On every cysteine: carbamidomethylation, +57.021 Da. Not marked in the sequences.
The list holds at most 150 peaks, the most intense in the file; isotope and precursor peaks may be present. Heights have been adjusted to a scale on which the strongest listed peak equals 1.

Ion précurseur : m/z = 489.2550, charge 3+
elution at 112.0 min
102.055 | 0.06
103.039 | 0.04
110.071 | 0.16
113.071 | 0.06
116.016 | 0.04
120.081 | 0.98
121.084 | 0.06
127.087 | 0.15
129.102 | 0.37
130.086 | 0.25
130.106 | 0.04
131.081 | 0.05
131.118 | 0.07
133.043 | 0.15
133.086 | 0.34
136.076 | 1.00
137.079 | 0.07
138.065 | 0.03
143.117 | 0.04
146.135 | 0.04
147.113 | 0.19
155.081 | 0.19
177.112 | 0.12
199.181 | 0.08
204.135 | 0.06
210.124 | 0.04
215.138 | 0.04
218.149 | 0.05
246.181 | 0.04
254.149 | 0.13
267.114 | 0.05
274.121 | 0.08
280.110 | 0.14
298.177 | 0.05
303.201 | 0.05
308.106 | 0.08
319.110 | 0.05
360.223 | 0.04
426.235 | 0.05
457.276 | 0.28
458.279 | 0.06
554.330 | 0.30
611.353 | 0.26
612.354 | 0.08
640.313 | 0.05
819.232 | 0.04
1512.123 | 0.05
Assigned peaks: [(136.076, "imm(Y)"), (120.081, "imm(F)"), (129.102, "y1-H2O"), (554.330, "y6"), (457.276, "y5"), (611.353, "y7"), (130.086, "y1-NH3"), (147.113, "y1"), (155.081, "internal GP"), (127.087, "internal GP-CO"), (133.043, "imm(C(cam))"), (280.110, "internal CF-CO"), (254.149, "b3-H2O"), (274.121, "internal LC"), (612.354, "y7 isotope"), (308.106, "internal CF"), (137.079, "imm(Y) isotope"), (204.135, "y2"), (121.084, "imm(F) isotope"), (458.279, "y5 isotope"), (303.201, "y3"), (131.081, "a2"), (130.106, "y1-H2O isotope"), (215.138, "internal TI"), (360.223, "y4")]
First choice: GTILCFYGPPGVGK (secure, 99%)
Modifications: only the fixed ones
Precursor error: -0.2 ppm
Intensity explained: 77%
Cleavages seen: 7 of 13
Protein match: Lon protease (lon, P55995)
Taxon: Helicobacter pylori
Neutral mass: 1464.743 Da
Order taken from the database: G1-Y7

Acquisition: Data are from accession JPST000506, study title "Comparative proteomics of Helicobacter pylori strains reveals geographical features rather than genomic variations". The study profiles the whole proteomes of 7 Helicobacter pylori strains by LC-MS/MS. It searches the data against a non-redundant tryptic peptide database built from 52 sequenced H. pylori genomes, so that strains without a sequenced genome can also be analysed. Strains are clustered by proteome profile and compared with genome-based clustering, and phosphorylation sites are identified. Recorded for this sample: organism: Helicobacter pylori. Proteins were subjected to digestion with trypsin.